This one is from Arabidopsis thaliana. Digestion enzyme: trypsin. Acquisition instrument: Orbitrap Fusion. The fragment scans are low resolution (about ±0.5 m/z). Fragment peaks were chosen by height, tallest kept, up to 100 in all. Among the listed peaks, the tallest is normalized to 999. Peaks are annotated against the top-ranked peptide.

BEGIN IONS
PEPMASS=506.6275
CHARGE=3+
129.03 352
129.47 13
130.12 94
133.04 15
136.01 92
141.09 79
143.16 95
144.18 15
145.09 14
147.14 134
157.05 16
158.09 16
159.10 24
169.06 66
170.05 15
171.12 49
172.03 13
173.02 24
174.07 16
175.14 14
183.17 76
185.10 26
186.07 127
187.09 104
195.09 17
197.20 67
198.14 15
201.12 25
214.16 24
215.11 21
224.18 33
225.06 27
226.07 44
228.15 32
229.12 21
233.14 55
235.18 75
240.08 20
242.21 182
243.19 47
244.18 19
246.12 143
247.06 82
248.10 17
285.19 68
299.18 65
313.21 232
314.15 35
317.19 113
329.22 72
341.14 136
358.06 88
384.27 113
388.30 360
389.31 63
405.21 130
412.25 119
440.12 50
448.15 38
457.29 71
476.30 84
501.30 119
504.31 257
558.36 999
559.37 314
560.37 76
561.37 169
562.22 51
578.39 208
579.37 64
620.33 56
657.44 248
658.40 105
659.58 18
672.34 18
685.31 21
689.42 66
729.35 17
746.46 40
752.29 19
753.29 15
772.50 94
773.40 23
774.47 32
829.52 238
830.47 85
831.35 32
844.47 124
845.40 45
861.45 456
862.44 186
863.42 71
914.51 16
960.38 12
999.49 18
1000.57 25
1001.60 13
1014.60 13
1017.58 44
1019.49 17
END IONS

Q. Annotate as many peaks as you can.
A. y1-H2O+ (129.03) | Imm-Y (136.01) | y1+ (147.14) | y3++ (159.10) | a2+ (214.16) | b2-H2O+ (224.18) | y2-H2O+ (228.15) | b2+ (242.21) | y2+ (246.12) | y3-H2O+ (299.18) | y3+ (317.19) | y7++ (329.22) | y4+ (388.30) | y4+ 13C (389.31) | b3+ (405.21) | a4+ (476.30) | y5+ (501.30) | b4+ (504.31) | y6+ (558.36) | y6+ 13C (559.37) | b5+ (561.37) | b5+ 13C (562.22) | y7+ (657.44) | y7+ 13C (658.40) | b6+ (689.42) | b7+ (746.46) | y8+ (772.50) | y8+ 13C (773.40) | y9+ (829.52) | y9+ 13C (830.47) | b8-NH3+ (844.47) | b8-NH3+ 13C (845.40) | b8+ (861.45) | b8+ 13C (862.44) | y11+ (1014.60) | b10+ (1017.58)

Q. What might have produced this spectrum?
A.
- KIYVGQGDVGIAAVK | secure

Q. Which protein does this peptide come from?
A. Jacalin-related lectin 11 (JAL11, Q5XF82), residues 322 to 336 (not unique: other genes encoding it, 2).

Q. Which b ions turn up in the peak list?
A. b2, b3, b4, b5, b6, b7, b8 and b10.

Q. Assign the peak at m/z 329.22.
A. m/z 329.22 is labelled y7++, which refers to the last 7 residues (VGIAAVK), charge 2+.